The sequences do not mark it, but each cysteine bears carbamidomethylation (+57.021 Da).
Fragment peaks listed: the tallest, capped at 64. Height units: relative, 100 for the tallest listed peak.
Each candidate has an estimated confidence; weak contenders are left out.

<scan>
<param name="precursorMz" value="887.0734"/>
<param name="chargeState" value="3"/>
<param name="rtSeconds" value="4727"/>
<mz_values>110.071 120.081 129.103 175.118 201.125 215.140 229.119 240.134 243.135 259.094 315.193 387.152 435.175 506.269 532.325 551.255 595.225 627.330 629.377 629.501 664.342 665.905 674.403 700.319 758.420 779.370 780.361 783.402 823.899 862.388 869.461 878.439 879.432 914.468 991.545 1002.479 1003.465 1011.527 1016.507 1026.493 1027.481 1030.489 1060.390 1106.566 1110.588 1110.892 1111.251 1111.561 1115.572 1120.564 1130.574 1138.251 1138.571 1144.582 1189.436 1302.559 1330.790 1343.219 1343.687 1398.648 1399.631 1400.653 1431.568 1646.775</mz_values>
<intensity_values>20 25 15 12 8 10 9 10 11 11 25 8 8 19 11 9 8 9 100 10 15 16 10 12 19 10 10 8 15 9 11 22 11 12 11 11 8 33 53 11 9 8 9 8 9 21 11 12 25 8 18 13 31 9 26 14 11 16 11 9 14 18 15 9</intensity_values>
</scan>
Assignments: [(175.118, "y1"), (532.325, "y4"), (629.377, "y5"), (315.193, "y5(2+)"), (758.420, "y6"), (1016.507, "y8"), (1115.572, "y9"), (914.468, "y15(2+)"), (1060.390, "b9"), (1189.436, "b10"), (1431.568, "b12"), (869.461, "y7-H2O"), (120.081, "immonium F")]
Candidate sequences:
#1 VDDEEDEDLEIELVEEEPPFLR: 0.90
Precursor mass error: -3.3 ppm; Bonds covered: 10 of 21; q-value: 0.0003; Source protein: ATP-dependent RNA helicase DHX8 (DHX8, Q14562); Residues the ladder does not order: V1-E7, D8-L9, I11-E12, P19-L21

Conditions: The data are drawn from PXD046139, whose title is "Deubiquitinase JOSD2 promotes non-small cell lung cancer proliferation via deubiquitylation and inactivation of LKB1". The origin of the sample is Homo sapiens. The sample: material: cell lysate affinity pull-down. Protease for the digest: trypsin. Fragmentation by HCD; spectra measured on Q Exactive Plus.